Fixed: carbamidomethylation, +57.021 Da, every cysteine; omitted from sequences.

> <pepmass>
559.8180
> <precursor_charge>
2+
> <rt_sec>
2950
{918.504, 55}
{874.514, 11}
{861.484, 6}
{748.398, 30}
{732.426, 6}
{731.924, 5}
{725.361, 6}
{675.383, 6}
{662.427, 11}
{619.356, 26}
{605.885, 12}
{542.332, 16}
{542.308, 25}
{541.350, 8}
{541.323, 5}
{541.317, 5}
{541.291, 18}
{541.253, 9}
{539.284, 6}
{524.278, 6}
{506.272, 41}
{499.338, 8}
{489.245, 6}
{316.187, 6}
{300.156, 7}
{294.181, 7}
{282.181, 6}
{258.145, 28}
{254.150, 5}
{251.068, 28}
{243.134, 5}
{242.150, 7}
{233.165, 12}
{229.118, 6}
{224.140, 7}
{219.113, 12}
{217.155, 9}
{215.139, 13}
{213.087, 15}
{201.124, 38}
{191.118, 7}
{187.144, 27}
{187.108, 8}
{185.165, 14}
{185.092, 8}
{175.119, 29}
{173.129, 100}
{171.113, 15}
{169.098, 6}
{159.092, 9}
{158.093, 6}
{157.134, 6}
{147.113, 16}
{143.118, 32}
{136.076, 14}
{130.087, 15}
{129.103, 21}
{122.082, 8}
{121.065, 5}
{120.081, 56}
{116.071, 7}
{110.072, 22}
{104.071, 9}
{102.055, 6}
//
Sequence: SLGLQ(+0.98)LPFSR (99%)
Elemental formula: C51H83N13O15 | Calculated monoisotopic mass: 1117.6132 Da | Error: +7.4 ppm | Matched intensity: 50% | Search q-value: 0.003 | Neutral mass: 1117.621 Da
Peak assignments: 120.081 imm F; 143.118 internal LG-CO; 158.093 y1-NH3; 171.113 internal LG; 173.129 a2; 175.119 y1; 201.124 b2; 215.139 internal LQ(+0.98)-CO; 243.134 internal LQ(+0.98); 258.145 b3; 300.156 internal GLQ(+0.98); 489.245 y4-NH3; 506.272 y4; 619.356 y5; 748.398 y6; 861.484 y7; 918.504 y8

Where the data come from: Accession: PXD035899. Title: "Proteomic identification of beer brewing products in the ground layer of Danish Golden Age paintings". The sample: material: painting ground layer (canvas). Digestion was done with trypsin. Acquisition: HCD on Q Exactive HF.